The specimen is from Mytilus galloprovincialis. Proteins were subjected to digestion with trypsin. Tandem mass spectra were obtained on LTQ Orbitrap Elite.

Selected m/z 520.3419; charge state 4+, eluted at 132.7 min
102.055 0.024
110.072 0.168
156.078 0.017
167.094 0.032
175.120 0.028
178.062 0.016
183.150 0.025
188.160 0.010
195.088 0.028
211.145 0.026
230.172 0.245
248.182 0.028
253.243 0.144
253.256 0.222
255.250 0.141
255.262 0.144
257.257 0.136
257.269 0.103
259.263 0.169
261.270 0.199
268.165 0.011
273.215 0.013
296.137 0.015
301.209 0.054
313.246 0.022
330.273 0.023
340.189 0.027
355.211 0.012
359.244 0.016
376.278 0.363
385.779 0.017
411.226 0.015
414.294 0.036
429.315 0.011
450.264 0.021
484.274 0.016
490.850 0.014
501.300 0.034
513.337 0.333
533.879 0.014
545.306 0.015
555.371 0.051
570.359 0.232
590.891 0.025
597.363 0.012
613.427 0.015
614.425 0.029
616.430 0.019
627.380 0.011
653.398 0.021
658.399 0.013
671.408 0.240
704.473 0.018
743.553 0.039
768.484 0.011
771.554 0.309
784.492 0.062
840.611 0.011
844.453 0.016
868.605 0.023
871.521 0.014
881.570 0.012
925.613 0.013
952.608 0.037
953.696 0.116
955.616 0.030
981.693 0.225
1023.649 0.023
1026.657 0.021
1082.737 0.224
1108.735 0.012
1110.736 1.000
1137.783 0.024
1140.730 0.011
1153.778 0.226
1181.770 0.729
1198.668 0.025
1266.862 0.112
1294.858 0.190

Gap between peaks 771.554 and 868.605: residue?
The spacing comes out at 97.051. That corresponds to proline (P), residue mass 97.053.

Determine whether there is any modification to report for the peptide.
Yes, the peptide bears a TMT 6/10/11-plex tag on the N-terminus, a TMT 6/10/11-plex tag on K3 and a TMT 6/10/11-plex tag on K13.

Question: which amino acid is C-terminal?
Lysine, i.e. K.

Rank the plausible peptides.
* [+229.1629]-AIK[+229.1629]PLEALLTGHK[+229.1629] - high, 99%

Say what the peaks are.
{"102.055": "imm(E)", "110.072": "imm(H)", "167.094": "int GH-CO", "183.150": "int PL-CO", "195.088": "int GH", "211.145": "int PL", "230.172": "whole tag", "273.215": "a1", "296.137": "int TGH", "301.209": "b1", "340.189": "int PLE", "376.278": "y1", "411.226": "int PLEA", "414.294": "b2", "513.337": "y2", "570.359": "y3", "597.363": "y9-NH3²⁺", "653.398": "y4-H2O", "671.408": "y4", "704.473": "b9²⁺", "743.553": "a3", "771.554": "b3", "784.492": "y5", "840.611": "a4", "868.605": "b4", "953.696": "a5", "981.693": "b5", "1082.737": "a6", "1110.736": "b6", "1153.778": "a7", "1181.770": "b7", "1266.862": "a8", "1294.858": "b8"}

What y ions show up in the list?
y1, y2, y3, y4 and y5.

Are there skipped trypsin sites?
None present.

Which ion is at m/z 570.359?
It is y3 at m/z 570.359: the last 3 residues (GHK), charge 1+.